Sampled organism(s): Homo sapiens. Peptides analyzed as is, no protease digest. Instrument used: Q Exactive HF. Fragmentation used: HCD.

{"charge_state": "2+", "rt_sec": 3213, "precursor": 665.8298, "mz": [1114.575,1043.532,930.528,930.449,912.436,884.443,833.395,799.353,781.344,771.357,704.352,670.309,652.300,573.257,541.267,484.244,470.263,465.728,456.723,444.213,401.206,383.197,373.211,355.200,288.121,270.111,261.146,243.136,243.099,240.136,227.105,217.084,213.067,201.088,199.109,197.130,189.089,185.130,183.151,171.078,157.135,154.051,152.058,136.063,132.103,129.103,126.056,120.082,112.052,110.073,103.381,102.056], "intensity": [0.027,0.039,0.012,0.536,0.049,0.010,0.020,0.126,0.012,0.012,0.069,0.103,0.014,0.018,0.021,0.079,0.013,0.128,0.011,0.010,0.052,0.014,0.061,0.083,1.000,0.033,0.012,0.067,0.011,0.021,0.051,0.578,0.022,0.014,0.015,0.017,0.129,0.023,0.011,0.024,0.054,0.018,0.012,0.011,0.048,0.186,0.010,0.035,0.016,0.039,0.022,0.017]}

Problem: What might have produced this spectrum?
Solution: {"SEALPEKEGEEL": 0.99}

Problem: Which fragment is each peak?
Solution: Imm-E (102.056), y1 (132.103), internal AL-CO (157.135), internal AL (185.130), a2 (189.089), internal PE-CO (199.109), internal EA (201.088), b2 (217.084), internal PE (227.105), y2-H2O (243.136), y2 (261.146), b3-H2O (270.111), b3 (288.121), internal PEK (355.200), a4 (373.211), b4-H2O (383.197), b4 (401.206), internal EKEG (444.213), y8-H2O++ (456.723), y8++ (465.728), internal PEKE (484.244), internal PEKEG (541.267), internal PEKEGE (670.309), y6 (704.352), y7 (833.395), b8 (884.443), y8-H2O (912.436), y8 (930.449), y9 (1043.532), y10 (1114.575)

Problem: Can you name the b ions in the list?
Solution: b2, b3, b4 and b8.

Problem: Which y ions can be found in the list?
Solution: y1, y2, y6, y7, y8, y9 and y10.

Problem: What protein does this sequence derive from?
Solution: Caveolae-associated protein 1 (CAVIN1, Q6NZI2), residues 175 to 186.

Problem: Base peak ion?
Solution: Ion: b3. m/z: 288.121. Corresponds to the first 3 residues (SEA), charge 1+.